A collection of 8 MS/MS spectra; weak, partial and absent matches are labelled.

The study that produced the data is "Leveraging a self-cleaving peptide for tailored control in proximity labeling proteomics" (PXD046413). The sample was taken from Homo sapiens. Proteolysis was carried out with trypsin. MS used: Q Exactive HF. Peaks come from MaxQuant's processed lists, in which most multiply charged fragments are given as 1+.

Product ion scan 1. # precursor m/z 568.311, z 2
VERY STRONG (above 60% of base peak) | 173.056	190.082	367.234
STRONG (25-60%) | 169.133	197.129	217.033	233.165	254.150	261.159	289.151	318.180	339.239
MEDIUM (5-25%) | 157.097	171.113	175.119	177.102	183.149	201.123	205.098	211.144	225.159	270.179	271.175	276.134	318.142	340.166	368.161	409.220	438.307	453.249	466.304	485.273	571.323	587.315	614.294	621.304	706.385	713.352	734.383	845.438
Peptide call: no peptide assigned

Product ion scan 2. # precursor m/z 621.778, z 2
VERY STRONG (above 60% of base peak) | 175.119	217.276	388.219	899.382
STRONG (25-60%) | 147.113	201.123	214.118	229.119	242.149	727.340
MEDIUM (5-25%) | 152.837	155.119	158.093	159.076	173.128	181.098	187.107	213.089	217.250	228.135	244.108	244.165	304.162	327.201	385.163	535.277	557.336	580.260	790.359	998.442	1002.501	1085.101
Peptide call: M[+15.9949]PVGDFFEER [0.80]
Peak assignments: y1 at 175.119 | y2 at 304.162 | y5 at 727.340 | y7 at 899.382 | y8 at 998.442 | y1-NH3 at 158.093 | b2-CH4SO at 181.098

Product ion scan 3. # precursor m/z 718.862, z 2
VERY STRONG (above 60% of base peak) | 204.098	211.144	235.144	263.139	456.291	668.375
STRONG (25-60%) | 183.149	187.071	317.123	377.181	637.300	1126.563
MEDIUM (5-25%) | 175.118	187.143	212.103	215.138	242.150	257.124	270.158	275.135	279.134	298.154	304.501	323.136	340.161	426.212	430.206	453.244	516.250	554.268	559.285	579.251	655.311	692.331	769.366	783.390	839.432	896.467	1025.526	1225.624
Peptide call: no peptide assigned

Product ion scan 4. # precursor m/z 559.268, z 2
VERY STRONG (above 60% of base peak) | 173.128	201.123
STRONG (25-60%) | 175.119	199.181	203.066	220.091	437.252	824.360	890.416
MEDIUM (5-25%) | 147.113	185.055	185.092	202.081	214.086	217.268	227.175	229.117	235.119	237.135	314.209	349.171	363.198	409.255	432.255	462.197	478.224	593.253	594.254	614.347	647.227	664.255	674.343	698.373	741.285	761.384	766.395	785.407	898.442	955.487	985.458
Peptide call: no reliable match

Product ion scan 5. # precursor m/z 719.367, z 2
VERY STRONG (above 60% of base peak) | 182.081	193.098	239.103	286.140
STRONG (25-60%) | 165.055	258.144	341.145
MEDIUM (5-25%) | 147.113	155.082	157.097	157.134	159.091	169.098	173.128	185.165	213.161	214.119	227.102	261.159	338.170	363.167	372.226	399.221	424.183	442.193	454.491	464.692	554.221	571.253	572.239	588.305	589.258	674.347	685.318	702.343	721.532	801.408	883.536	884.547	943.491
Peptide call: unknown

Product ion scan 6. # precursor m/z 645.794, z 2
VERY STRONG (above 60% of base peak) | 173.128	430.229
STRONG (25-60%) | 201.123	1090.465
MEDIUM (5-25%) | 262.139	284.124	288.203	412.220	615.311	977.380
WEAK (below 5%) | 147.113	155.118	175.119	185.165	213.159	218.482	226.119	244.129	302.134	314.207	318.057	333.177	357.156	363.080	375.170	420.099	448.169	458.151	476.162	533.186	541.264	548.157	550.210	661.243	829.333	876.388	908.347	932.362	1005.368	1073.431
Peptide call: no confident match

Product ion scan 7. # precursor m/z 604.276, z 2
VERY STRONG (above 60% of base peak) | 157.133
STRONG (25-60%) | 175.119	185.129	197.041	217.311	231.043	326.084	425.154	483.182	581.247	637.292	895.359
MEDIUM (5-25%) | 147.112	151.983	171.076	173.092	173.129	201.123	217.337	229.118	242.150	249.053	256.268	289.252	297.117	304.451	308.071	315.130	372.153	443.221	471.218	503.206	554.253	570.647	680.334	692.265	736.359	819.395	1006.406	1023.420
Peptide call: not identified

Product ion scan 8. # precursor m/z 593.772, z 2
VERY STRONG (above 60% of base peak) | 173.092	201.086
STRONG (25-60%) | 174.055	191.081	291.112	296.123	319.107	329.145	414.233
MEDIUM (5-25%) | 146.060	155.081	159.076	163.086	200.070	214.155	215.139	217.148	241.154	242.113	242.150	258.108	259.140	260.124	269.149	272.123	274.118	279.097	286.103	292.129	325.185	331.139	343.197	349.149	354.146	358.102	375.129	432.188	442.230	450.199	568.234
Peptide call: unidentified